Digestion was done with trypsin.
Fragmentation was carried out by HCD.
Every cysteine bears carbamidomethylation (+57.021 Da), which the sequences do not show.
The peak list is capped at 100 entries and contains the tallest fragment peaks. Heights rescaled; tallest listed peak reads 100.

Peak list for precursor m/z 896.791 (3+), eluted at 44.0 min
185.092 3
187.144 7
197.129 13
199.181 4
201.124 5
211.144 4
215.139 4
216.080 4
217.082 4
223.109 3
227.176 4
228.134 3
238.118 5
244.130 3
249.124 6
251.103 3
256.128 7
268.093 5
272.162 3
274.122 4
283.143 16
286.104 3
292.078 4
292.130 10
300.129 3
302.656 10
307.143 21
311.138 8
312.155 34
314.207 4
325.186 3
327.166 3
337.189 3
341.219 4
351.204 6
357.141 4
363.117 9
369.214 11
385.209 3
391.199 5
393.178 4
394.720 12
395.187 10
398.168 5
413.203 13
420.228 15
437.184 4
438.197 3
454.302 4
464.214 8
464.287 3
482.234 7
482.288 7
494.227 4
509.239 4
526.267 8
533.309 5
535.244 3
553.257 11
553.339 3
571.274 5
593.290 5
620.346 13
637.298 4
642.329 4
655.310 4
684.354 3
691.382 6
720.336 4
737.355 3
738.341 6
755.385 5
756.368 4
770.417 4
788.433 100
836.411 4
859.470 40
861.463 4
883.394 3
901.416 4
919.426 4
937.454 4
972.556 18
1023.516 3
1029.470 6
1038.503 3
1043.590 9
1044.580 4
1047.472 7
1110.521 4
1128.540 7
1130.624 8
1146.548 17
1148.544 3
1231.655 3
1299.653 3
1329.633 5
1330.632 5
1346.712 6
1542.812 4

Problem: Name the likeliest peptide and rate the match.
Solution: FYSGVTTYQVPVDTSALAPASLLCK (99%)

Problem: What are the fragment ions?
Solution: 197.129 -> int VP, 199.181 -> int LL-CO, 201.124 -> int VT, 217.082 -> int DT, 223.109 -> int YS-CO, 227.176 -> int LL, 228.134 -> int QV, 238.118 -> int PAS-H2O, 244.130 -> int SGV, 251.103 -> int YS, 256.128 -> int PAS, 272.162 -> int SAL, 274.122 -> int LC, 283.143 -> a2, 292.130 -> int YQ, 307.143 -> y2, 311.138 -> b2, 312.155 -> int PVD, 314.207 -> int SLL, 325.186 -> int QVP, 327.166 -> int APAS, 337.189 -> y6-H2O++, 369.214 -> int PASL, 391.199 -> int YQV, 393.178 -> int TYQ, 394.720 -> y7++, 398.168 -> b3, 413.203 -> int PVDT, 420.228 -> y3, 437.184 -> b4-H2O, 494.227 -> int TTYQ, 533.309 -> y4, 571.274 -> int PVDTSA, 620.346 -> y5, 637.298 -> b6-H2O, 642.329 -> int PASLLC, 655.310 -> b6, 691.382 -> y6, 738.341 -> b7-H2O, 770.417 -> y7-H2O, 788.433 -> y7, 859.470 -> y8, 901.416 -> b8-H2O, 919.426 -> b8, 972.556 -> y9, 1029.470 -> b9-H2O, 1043.590 -> y10, 1047.472 -> b9, 1128.540 -> b10-H2O, 1130.624 -> y11, 1146.548 -> b10, 1346.712 -> y13, 1542.812 -> y15

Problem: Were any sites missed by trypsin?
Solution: No, none.

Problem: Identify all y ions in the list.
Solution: y2, y3, y4, y5, y6, y7, y8, y9, y10, y11, y13 and y15.